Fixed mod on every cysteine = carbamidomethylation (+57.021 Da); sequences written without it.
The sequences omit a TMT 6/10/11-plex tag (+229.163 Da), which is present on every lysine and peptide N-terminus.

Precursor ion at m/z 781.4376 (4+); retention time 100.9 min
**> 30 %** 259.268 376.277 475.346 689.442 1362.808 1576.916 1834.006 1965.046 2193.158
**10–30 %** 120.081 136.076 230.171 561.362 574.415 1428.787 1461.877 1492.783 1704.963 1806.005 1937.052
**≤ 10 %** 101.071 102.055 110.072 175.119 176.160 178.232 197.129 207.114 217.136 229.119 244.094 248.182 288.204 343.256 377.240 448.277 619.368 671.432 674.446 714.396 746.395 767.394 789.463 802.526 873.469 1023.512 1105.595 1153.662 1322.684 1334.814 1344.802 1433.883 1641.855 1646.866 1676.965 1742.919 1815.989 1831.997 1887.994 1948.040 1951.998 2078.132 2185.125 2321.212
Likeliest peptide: FALIDESKVDQEMLDQIDVVK
Confidence: 99%
Modifications: only the fixed ones
Elemental formula: C131[13C]12H235N28[15N]3O43S
Monoisotopic mass: 3121.7189 Da
Share of listed intensity explained: 71%
Backbone bonds with an ion: 17 of 20
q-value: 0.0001
From protein: PTS system trehalose-specific EIIBC component (treP, P39794)
Organism: Bacillus subtilis
Observed mass: 3121.721 Da
Order not fixed by the main ion series: D5-K8
Marked peaks: Imm-Q = 101.071, Imm-E = 102.055, Imm-F = 120.081, internal-ID = 229.119, intact tag = 230.171, internal-DQ = 244.094, y(1) = 376.277, b(1) = 377.240, b(2) = 448.277, y(2) = 475.346, b(3) = 561.362, y(3) = 574.415, y(4)-H2O = 671.432, b(4) = 674.446, y(4) = 689.442, y(5) = 802.526, a(8) = 1334.814, b(8)-H2O = 1344.802, b(8) = 1362.808, a(9) = 1433.883, b(9) = 1461.877, b(10) = 1576.916, a(11) = 1676.965, b(11) = 1704.963, y(13)-H2O = 1742.919, a(12) = 1806.005, b(12)-H2O = 1815.989, b(12) = 1834.006, a(13) = 1937.052, b(13) = 1965.046, b(14) = 2078.132, b(15) = 2193.158, b(16) = 2321.212

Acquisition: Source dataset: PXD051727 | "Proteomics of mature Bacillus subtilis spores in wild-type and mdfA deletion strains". The origin of the sample is Bacillus subtilis PY79. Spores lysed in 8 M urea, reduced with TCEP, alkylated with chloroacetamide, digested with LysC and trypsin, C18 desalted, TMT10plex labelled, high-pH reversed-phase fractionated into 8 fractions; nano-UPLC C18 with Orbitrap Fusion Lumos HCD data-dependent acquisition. Experimental condition: strain: PY79; material: mature spores; extract: high pH reversed-phase peptide fraction; fraction: 4. Enzyme used for proteolysis: trypsin.